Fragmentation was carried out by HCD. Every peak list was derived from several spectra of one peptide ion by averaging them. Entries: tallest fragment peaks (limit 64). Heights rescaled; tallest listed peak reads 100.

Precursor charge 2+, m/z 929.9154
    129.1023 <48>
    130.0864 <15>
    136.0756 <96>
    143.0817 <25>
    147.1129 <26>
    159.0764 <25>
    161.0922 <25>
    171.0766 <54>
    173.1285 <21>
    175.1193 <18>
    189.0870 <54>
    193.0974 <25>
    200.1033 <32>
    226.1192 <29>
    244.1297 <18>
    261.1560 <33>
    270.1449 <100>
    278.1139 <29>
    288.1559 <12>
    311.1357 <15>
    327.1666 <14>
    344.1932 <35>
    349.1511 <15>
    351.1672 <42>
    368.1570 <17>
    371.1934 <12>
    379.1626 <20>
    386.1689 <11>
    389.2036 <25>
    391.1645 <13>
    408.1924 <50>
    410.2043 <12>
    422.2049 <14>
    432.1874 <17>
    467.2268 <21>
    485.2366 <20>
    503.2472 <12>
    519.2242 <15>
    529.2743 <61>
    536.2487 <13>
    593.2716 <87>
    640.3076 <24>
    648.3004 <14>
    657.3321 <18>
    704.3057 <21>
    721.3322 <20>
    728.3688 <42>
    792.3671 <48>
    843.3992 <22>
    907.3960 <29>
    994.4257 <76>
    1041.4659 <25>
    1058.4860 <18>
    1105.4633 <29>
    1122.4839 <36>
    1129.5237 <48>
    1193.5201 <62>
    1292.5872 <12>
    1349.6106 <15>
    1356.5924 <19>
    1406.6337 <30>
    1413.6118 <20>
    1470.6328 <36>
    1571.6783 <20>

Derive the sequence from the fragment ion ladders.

The precursor has m/z 929.9154 and charge 2+, which gives a neutral mass of 1857.816 Da.

For the y series, read from the C-terminus and start from water plus a proton (19.018):
y1 147.1129: +128.0951 = K
y2 261.1560: +114.0431 = N
y3 408.1924: +147.0364 = M(+15.99)
y4 536.2487: +128.0563 = Q
y5 593.2716: +57.0229 = G
y6 721.3322: +128.0606 = Q
y7 792.3671: +71.0349 = A
y8 907.3960: +115.0289 = D
y9 994.4257: +87.0297 = S
y10 1122.4839: +128.0582 = Q
y11 1193.5201: +71.0362 = A
y12 1356.5924: +163.0723 = Y
y13 1413.6118: +57.0194 = G
y14 1470.6328: +57.0210 = G
y15 1571.6783: +101.0455 = T
Whole peptide (MH+) minus the last y ion: 287.15 = a gap that may be M + R, or T + W (this step gives no order)

b series, N-terminal end first, starting from the mass of a proton (1.007):
b2 189.0870: +188.0797 = a gap that may be G + M, or S + T (this step gives no order)
b3 288.1559: +99.0689 = V
b4 389.2036: +101.0477 = T
b 503.2472: +114.0436 = maybe N, or G + G

So far the sequence reads [188.0797 Da]VTGGYAQSDAQGQM(ox)NK, with masses in place of the unread parts.

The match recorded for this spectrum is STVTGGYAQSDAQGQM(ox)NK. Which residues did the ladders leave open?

ST weighs 188.080, for the gap of 188.0797.
The whole peptide comes to 1857.816 Da, against 1857.816 measured.

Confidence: 99%
Peak assignments:
| m/z | ion |
|---|---|
| 129.1023 | y1-H2O |
| 130.0864 | y1-NH3 |
| 136.0756 | Imm-Y |
| 147.1129 | y1 |
| 159.0764 | TG internal |
| 161.0922 | a2 |
| 171.0766 | b2-H2O |
| 189.0870 | b2 |
| 200.1033 | AQ internal |
| 244.1297 | y2-NH3 |
| 261.1560 | y2 |
| 270.1449 | b3-H2O |
| 278.1139 | GGY internal |
| 288.1559 | b3 |
| 344.1932 | y3-CH4SO |
| 349.1511 | GGYA internal |
| 371.1934 | b4-H2O |
| 379.1626 | TGGY internal |
| 389.2036 | b4 |
| 391.1645 | y3-NH3 |
| 408.1924 | y3 |
| 485.2366 | b6-H2O |
| 503.2472 | b6 |
| 519.2242 | y4-NH3 |
| 529.2743 | y5-CH4SO |
| 536.2487 | y4 |
| 593.2716 | y5 |
| 648.3004 | b7-H2O |
| 657.3321 | y6-CH4SO |
| 704.3057 | y6-NH3 |
| 721.3322 | y6 |
| 728.3688 | y7-CH4SO |
| 792.3671 | y7 |
| 843.3992 | y8-CH4SO |
| 907.3960 | y8 |
| 994.4257 | y9 |
| 1058.4860 | y10-CH4SO |
| 1105.4633 | y10-NH3 |
| 1122.4839 | y10 |
| 1129.5237 | y11-CH4SO |
| 1193.5201 | y11 |
| 1292.5872 | y12-CH4SO |
| 1349.6106 | y13-CH4SO |
| 1356.5924 | y12 |
| 1406.6337 | y14-CH4SO |
| 1413.6118 | y13 |
| 1470.6328 | y14 |
| 1571.6783 | y15 |